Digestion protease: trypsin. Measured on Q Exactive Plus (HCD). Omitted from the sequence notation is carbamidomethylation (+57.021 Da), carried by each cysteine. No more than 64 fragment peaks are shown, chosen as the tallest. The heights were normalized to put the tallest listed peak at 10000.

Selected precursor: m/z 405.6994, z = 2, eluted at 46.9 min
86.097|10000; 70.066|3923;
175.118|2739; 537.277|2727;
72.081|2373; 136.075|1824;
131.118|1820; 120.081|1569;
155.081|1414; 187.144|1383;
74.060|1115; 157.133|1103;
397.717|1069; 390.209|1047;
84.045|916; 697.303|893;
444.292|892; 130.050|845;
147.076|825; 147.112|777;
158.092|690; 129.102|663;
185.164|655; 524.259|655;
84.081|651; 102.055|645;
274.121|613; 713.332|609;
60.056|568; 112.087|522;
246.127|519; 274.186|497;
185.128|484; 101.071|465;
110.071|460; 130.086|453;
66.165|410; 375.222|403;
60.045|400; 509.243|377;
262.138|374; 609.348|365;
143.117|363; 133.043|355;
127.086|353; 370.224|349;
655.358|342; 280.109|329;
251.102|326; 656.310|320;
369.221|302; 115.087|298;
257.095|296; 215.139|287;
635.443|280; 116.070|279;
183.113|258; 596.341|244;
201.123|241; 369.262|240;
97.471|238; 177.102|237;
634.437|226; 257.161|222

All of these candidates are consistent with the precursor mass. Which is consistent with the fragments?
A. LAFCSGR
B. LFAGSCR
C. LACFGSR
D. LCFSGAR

Final answer: D, LCFSGAR.

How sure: 0.95
Peak assignments: 60.045: imm S, 86.097: imm L/I, 112.087: imm R-NH3, 120.081: imm F, 133.043: imm C(cam), 158.092: y1-NH3, 175.118: y1, 246.127: a2, 274.121: b2, 390.209: y4, 537.277: y5, 697.303: y6